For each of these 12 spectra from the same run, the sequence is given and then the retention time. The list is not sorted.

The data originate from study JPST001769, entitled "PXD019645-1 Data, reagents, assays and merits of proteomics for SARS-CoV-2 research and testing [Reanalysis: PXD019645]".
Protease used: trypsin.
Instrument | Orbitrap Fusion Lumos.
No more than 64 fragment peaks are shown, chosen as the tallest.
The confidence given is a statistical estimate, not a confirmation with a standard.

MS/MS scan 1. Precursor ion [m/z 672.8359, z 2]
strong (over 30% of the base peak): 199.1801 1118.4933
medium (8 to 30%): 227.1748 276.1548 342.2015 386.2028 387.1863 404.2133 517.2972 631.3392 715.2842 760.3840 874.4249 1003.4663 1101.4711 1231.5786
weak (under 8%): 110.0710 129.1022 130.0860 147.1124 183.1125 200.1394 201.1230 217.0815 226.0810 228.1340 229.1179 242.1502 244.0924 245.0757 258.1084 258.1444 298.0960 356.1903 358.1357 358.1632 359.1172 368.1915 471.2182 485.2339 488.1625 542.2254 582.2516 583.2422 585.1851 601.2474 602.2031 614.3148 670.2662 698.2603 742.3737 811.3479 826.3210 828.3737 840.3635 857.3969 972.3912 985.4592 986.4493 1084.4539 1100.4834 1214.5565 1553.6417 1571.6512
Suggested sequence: LLDENENLQEK
Conf.: secure
Other contenders: none close
Interpreted peaks: 1118.49 (y9), 199.18 (a2), 874.42 (y7), 1003.47 (y8), 631.34 (y5), 227.17 (b2), 404.21 (y3), 1231.58 (y10), 387.19 (y3-NH3), 517.30 (y4), 760.38 (y6), 1101.47 (y9-NH3), 342.20 (b3), 386.20 (y3-H2O), 276.15 (y2), 147.11 (y1), 245.08 (int. DE), 258.14 (y2-H2O), 857.40 (y7-NH3), 986.45 (y8-NH3), 244.09 (int. EN), 229.12 (int. LD), 129.10 (y1-H2O), 742.37 (y6-H2O), 985.46 (y8-H2O), 130.09 (y1-NH3), 217.08 (int. DE-CO), 488.16 (int. DENE), 359.12 (int. DEN), 201.12 (int. LD-CO), 258.11 (int. QE), 200.14 (int. NL-CO), 1100.48 (y9-H2O), 614.31 (y5-NH3), 828.37 (b7), 228.13 (int. NL), 471.22 (int. NENL), 356.19 (int. NLQ), 226.08 (int. EN-H2O), 811.35 (b7-NH3), 242.15 (int. LQ), 485.23 (int. ENLQ), 358.14 (int. NEN), 1214.56 (y10-NH3), 358.16 (int. LDE)
Eluted at 6.8 min

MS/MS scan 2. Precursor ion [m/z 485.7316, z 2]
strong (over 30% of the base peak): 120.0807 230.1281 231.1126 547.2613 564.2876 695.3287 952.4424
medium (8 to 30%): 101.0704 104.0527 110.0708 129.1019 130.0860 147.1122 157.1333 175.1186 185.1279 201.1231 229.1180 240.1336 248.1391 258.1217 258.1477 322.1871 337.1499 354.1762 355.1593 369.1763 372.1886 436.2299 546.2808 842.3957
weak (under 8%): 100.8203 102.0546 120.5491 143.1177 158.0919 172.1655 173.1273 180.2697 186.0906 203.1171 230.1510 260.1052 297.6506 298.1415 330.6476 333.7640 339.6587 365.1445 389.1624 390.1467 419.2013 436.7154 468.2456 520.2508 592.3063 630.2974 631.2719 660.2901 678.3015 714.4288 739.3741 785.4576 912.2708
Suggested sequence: QFMQNFR
Conf.: secure
Other contenders: none close
Interpreted peaks: 695.33 (y5), 564.29 (y4), 120.08 (F immonium), 547.26 (y4-NH3), 104.05 (M immonium), 175.12 (y1), 436.23 (y3), 248.14 (a2), 322.19 (y2), 258.12 (b2-H2O), 101.07 (a1), 842.40 (y6), 546.28 (y4-H2O), 390.15 (b3-NH3), 419.20 (y3-NH3), 678.30 (y5-NH3), 260.11 (int. MQ), 339.66 (y5-NH3++), 389.16 (b3-H2O), 158.09 (y1-NH3)
Eluted at 7.5 min

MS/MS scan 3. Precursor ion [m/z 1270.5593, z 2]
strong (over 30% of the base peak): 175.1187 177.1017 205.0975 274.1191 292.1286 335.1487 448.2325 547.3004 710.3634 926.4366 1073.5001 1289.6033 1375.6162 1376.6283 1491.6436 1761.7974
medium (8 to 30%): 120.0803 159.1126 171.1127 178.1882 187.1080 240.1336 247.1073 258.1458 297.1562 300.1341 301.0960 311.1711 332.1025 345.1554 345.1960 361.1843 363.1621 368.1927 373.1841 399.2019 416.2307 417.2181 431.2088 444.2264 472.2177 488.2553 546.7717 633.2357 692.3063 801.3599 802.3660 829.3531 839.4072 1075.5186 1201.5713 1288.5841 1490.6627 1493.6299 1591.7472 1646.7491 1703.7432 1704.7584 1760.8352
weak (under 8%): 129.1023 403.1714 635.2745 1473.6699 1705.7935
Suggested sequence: GFSVAASC[+57.0215]GGGVDSSQFSEYVLC[+57.0215]R
Conf.: secure
Other contenders: none close
Interpreted peaks: 710.36 (y5), 274.12 (b3-H2O), 926.44 (y7), 448.23 (y3), 292.13 (b3), 335.15 (y2), 1073.50 (y8), 547.30 (y4), 175.12 (y1), 1375.62 (y11), 205.10 (b2), 177.10 (a2), 1201.57 (y9), 120.08 (F immonium), 1490.66 (y12), 373.18 (b4-H2O), 444.23 (b5-H2O), 839.41 (y6), 1646.75 (y14), 159.11 (int. SV-CO), 1704.76 (y15 isotope), 1288.58 (y10), 187.11 (int. SV), 258.15 (int. SVA), 240.13 (int. SVA-H2O), 171.11 (int. VA), 332.10 (int. C[+57.0215]GGG), 431.21 (y3-NH3), 1703.74 (y15)
Eluted at 13.4 min

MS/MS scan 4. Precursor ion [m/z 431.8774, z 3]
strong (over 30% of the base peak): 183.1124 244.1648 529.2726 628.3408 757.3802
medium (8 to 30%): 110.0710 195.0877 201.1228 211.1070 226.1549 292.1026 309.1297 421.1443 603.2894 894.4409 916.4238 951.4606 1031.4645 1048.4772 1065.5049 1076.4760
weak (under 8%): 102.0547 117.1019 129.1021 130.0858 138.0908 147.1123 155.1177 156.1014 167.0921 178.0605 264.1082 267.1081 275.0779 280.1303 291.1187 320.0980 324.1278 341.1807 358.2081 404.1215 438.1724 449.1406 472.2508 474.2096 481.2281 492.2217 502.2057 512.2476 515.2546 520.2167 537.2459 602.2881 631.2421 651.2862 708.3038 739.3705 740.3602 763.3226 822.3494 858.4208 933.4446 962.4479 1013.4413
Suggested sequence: EVNGHEVGNNPK
Conf.: secure
Other contenders: none close
Interpreted peaks: 757.38 (y7), 529.27 (y5), 244.16 (y2), 628.34 (y6), 894.44 (y8), 110.07 (H immonium), 1048.48 (y10-NH3), 201.12 (a2), 1065.50 (y10), 195.09 (int. GH), 951.46 (y9), 309.13 (int. NGH), 226.15 (y2-H2O), 211.11 (b2-H2O), 129.10 (y1-H2O), 438.17 (int. NGHE), 324.13 (int. GHE), 102.05 (a1), 740.36 (y7-NH3), 147.11 (y1), 739.37 (y7-H2O), 267.11 (int. HE), 358.21 (y3), 472.25 (y4), 520.22 (b5-NH3), 341.18 (y3-NH3), 537.25 (b5), 512.25 (y5-NH3), 167.09 (int. GH-CO), 130.09 (y1-NH3), 933.44 (y9-H2O)
Eluted at 2.7 min

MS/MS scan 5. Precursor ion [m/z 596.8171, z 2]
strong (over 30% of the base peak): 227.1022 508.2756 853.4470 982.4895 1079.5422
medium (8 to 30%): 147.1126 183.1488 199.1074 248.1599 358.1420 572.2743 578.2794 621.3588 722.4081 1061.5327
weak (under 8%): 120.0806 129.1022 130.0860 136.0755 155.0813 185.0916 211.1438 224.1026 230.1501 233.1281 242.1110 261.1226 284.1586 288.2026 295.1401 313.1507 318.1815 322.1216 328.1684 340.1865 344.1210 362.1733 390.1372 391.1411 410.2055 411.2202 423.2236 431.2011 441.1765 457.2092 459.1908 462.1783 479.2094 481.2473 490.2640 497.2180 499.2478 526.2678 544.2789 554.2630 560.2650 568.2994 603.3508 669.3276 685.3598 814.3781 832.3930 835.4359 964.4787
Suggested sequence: IPEMTLPYTK
Conf.: secure
Other contenders: none close
Interpreted peaks: 1079.54 (y9), 508.28 (y4), 853.45 (y7), 982.49 (y8), 227.10 (int. PE), 199.11 (int. PE-CO), 722.41 (y6), 248.16 (y2), 1061.53 (y9-H2O), 621.36 (y5), 358.14 (int. PEM), 572.27 (b5), 183.15 (a2), 147.11 (y1), 554.26 (b5-H2O), 211.14 (b2), 362.17 (int. PYT), 490.26 (y4-H2O), 964.48 (y8-H2O), 459.19 (int. PEMT), 411.22 (y3), 544.28 (a5), 340.19 (b3), 129.10 (y1-H2O), 261.12 (int. PY), 835.44 (y7-H2O), 230.15 (y2-H2O), 669.33 (int. PEMTLP), 130.09 (y1-NH3), 233.13 (int. PY-CO), 685.36 (b6), 136.08 (Y immonium), 603.35 (y5-H2O)
Eluted at 10.9 min

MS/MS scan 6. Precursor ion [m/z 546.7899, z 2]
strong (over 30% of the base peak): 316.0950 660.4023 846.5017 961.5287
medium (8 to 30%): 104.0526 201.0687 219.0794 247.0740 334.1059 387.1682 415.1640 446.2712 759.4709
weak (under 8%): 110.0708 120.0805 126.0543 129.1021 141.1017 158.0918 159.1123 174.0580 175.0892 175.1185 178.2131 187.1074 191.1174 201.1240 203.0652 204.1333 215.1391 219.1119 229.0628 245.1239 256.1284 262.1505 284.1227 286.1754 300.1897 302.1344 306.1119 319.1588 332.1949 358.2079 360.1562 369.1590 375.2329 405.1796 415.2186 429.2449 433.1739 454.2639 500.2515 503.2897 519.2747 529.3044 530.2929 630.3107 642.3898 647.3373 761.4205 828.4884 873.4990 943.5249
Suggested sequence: MDSVITALSR
Conf.: secure
Other contenders: none close
Interpreted peaks: 660.40 (y6), 846.50 (y8), 961.53 (y9), 316.10 (b3-H2O), 247.07 (b2), 334.11 (b3), 759.47 (y7), 104.05 (M immonium), 446.27 (y4), 415.16 (b4-H2O), 219.08 (a2), 175.12 (y1), 405.18 (a4), 159.11 (int. SV-CO), 375.23 (y3), 284.12 (int. DSV-H2O), 262.15 (y2), 943.52 (y9-H2O), 433.17 (b4), 642.39 (y6-H2O), 245.12 (y2-NH3), 302.13 (int. DSV), 187.11 (int. SV), 358.21 (y3-NH3), 828.49 (y8-H2O), 529.30 (y5-H2O), 229.06 (b2-H2O), 203.07 (int. DS), 158.09 (y1-NH3), 286.18 (int. ITA), 530.29 (y5-NH3), 300.19 (int. SVI), 429.24 (y4-NH3), 215.14 (int. IT), 306.11 (a3), 201.12 (int. LS), 415.22 (int. DSVI)
Eluted at 10.7 min

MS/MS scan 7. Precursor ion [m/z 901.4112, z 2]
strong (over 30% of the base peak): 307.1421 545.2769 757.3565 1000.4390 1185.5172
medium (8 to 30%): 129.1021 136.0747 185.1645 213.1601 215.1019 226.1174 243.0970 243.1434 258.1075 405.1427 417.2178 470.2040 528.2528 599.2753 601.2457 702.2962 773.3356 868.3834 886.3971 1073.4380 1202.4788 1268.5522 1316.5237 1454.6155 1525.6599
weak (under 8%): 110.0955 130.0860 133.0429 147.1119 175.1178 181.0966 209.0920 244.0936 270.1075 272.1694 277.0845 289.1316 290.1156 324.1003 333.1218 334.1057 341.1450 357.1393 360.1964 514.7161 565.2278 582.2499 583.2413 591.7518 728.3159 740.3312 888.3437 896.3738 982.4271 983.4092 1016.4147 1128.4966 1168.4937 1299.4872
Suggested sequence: LVAGEM[+15.9949]GQNEPDQGGQR
Conf.: secure
Other contenders: none close
Interpreted peaks: 757.36 (y7), 545.28 (y5), 1185.52 (y11), 1000.44 (y9), 185.16 (a2), 886.40 (y8), 417.22 (y4), 213.16 (b2), 1525.66 (y15-CH4SO), 528.25 (y5-NH3), 258.11 (int. AGE), 1268.55 (y12-CH4SO), 405.14 (int. AGEM[+15.9949]), 868.38 (y8-H2O), 1454.62 (y14-CH4SO), 1168.49 (y11-NH3), 740.33 (y7-NH3), 175.12 (y1), 983.41 (y9-NH3), 1128.50 (y10), 360.20 (y3), 334.11 (int. GEM[+15.9949]), 333.12 (int. M[+15.9949]GQ), 982.43 (y9-H2O), 277.08 (int. EM[+15.9949]), 244.09 (int. NE), 341.15 (int. NEP), 583.24 (int. PDQGGQ)
Eluted at 4.5 min

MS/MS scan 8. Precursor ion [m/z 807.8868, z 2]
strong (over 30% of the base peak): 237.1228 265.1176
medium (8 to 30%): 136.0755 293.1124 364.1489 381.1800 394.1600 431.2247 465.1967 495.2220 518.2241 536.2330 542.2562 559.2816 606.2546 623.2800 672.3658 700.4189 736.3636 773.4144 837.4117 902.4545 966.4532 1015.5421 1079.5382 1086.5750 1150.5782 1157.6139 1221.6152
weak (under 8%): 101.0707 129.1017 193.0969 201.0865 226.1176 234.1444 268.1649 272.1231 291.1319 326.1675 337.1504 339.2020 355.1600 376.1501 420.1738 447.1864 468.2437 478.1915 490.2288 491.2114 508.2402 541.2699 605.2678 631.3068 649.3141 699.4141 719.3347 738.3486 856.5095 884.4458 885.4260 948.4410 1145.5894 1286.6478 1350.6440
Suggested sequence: TYEAALETIQNM[+15.9949]SK
Conf.: secure
Other contenders: none close
Interpreted peaks: 237.12 (a2), 265.12 (b2), 966.45 (y8), 394.16 (b3), 837.41 (y7), 902.45 (y8-CH4SO), 1015.54 (y9-CH4SO), 1079.54 (y9), 495.22 (y4), 623.28 (y5), 773.41 (y7-CH4SO), 1086.58 (y10-CH4SO), 1150.58 (y10), 736.36 (y6), 465.20 (b4), 1157.61 (y11-CH4SO), 518.22 (b5-H2O), 606.25 (y5-NH3), 293.11 (int. YE), 559.28 (y5-CH4SO), 136.08 (Y immonium), 364.15 (y3-NH3), 1221.62 (y11), 672.37 (y6-CH4SO), 431.22 (y4-CH4SO), 536.23 (b5), 381.18 (y3), 272.12 (int. EAA), 1286.65 (y12-CH4SO), 948.44 (y8-H2O), 1350.64 (y12), 447.19 (b4-H2O), 201.09 (int. EA), 376.15 (b3-H2O), 234.14 (y2), 631.31 (b6-H2O), 605.27 (y5-H2O), 508.24 (a5), 101.07 (Q immonium), 478.19 (y4-NH3), 649.31 (b6), 129.10 (y1-H2O), 719.33 (y6-NH3)
Eluted at 9.5 min

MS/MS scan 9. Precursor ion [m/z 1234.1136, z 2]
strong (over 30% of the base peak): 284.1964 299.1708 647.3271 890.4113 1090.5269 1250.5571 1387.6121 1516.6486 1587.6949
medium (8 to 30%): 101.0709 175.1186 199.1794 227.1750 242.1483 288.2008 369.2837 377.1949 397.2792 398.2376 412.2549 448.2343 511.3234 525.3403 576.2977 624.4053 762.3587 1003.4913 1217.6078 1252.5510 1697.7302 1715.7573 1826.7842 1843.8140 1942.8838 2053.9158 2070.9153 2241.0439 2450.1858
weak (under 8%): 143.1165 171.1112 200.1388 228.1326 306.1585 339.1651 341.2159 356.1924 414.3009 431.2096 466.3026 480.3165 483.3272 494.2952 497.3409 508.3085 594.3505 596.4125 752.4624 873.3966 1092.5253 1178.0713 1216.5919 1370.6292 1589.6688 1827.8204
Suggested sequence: ILGLQVQQAEHC[+57.0215]SIQDAQAAMR
Conf.: secure
Other contenders: none close
Interpreted peaks: 647.33 (y6), 1387.61 (y12), 1250.56 (y11), 284.20 (b3), 1587.69 (y14), 1516.65 (y13), 890.41 (y8), 299.17 (int. GLQ), 1090.53 (y10), 762.36 (y7), 1826.78 (y16-NH3), 175.12 (y1), 412.25 (int. LGLQ), 2241.04 (y20), 1003.49 (y9), 369.28 (a4), 2053.92 (y18-NH3), 1715.76 (y15), 227.18 (b2), 1843.81 (y16), 448.23 (y4), 624.41 (b6), 398.24 (int. GLQV), 1942.88 (y17), 199.18 (a2), 1697.73 (y15-H2O), 525.34 (b5), 377.19 (y3), 397.28 (b4), 101.07 (Q immonium), 242.15 (int. LQ), 171.11 (int. LG), 306.16 (y2), 356.19 (int. QVQ), 228.13 (int. QV), 508.31 (b5-NH3), 1092.53 (y19++), 143.12 (int. LG-CO), 752.46 (b7), 497.34 (a5), 200.14 (int. QV-CO), 596.41 (a6), 431.21 (y4-NH3), 341.22 (int. LQV)
Eluted at 11.0 min

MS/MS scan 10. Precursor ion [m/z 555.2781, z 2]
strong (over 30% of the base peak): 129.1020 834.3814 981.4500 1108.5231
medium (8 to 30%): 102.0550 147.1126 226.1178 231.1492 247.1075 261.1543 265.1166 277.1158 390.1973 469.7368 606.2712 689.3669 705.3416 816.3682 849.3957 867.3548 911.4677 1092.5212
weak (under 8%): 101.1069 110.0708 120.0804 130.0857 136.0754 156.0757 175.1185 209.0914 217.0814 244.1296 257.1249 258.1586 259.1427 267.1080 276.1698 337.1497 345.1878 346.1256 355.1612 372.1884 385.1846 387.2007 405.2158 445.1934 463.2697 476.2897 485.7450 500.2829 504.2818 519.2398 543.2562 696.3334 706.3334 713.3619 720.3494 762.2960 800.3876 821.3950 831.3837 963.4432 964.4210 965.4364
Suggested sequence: KFEVSEENK
Conf.: secure
Other contenders: none close
Interpreted peaks: 129.10 (y1-H2O), 981.45 (y8), 834.38 (y7), 261.15 (y2), 606.27 (y5), 705.34 (y6), 147.11 (y1), 390.20 (y3), 816.37 (y7-H2O), 849.40 (b7), 277.12 (int. FE), 102.06 (E immonium), 964.42 (y8-NH3), 504.28 (b4), 244.13 (y2-NH3), 130.09 (y1-NH3), 387.20 (b3-H2O), 372.19 (y3-H2O), 217.08 (int. SE), 276.17 (b2), 405.22 (b3), 519.24 (y4), 258.16 (b2-H2O), 346.13 (int. SEE), 445.19 (int. EVSE), 963.44 (b8), 101.11 (a1), 259.14 (b2-NH3), 120.08 (F immonium), 720.35 (b6), 831.38 (b7-H2O)
Eluted at 3.5 min

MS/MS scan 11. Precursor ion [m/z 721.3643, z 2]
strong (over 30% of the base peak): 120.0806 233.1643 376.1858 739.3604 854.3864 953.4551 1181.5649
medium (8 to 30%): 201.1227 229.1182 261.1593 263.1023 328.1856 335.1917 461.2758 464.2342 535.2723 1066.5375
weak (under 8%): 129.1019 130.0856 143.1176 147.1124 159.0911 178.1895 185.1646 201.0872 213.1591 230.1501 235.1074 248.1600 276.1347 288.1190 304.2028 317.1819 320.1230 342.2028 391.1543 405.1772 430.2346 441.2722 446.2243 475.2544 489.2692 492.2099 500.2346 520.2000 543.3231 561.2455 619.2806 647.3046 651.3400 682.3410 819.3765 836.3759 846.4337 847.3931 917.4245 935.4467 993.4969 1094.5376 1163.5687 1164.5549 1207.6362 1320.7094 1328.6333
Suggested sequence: LFDLVDGFAESTK
Conf.: secure
Other contenders: none close
Interpreted peaks: 376.19 (b3), 854.39 (y8), 233.16 (a2), 953.46 (y9), 1181.56 (y11), 739.36 (y7), 120.08 (F immonium), 261.16 (b2), 335.19 (y3), 1066.54 (y10), 535.27 (y5), 464.23 (y4), 263.10 (int. FD), 461.28 (a4), 201.12 (int. DL-CO), 328.19 (int. DLV), 229.12 (int. DL), 248.16 (y2), 1328.63 (y12), 682.34 (y6), 320.12 (int. DGF), 836.38 (y8-H2O), 446.22 (y4-H2O), 489.27 (b4), 147.11 (y1), 475.25 (int. FDLV), 935.45 (y9-H2O), 213.16 (int. LV), 185.16 (int. LV-CO), 201.09 (int. AE), 276.13 (int. GFA), 129.10 (y1-H2O), 405.18 (int. GFAE), 235.11 (int. FD-CO), 317.18 (y3-H2O), 130.09 (y1-NH3), 230.15 (y2-H2O), 288.12 (int. AES)
Eluted at 14.9 min

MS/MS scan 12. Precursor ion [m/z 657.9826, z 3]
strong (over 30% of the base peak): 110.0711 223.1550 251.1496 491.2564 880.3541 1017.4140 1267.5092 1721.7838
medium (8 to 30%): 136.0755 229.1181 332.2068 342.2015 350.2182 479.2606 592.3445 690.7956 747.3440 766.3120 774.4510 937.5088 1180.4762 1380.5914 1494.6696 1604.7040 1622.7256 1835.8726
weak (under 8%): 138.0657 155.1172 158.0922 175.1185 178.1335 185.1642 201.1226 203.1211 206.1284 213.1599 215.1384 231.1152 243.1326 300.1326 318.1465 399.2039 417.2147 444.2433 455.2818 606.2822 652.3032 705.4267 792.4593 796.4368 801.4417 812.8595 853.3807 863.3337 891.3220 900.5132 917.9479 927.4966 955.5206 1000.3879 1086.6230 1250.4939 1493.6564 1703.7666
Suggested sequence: HLVEILSYHNC[+57.0215]DSQTR
Conf.: secure
Other contenders: none close
Interpreted peaks: 110.07 (H immonium), 1017.41 (y8), 880.35 (y7), 1267.51 (y10), 251.15 (b2), 223.16 (a2), 1721.78 (y14), 491.26 (y4), 766.31 (y6), 1180.48 (y9), 342.20 (int. LVE), 1380.59 (y11), 332.21 (b3-H2O), 229.12 (int. VE), 1622.73 (y13), 1604.70 (y13-H2O), 592.34 (b5), 479.26 (b4), 690.80 (y11++), 136.08 (Y immonium), 747.34 (y12++), 350.22 (b3), 937.51 (b8-H2O), 774.45 (b7-H2O), 606.28 (y5), 185.16 (int. LV-CO), 1000.39 (y8-NH3), 175.12 (y1), 213.16 (int. LV), 705.43 (b6), 1703.77 (y14-H2O), 863.33 (y7-NH3), 201.12 (int. LS), 243.13 (int. EI), 455.28 (int. LVEI), 215.14 (int. EI-CO), 652.30 (p-NH3+++), 792.46 (b7), 955.52 (b8), 158.09 (y1-NH3)
Eluted at 7.4 min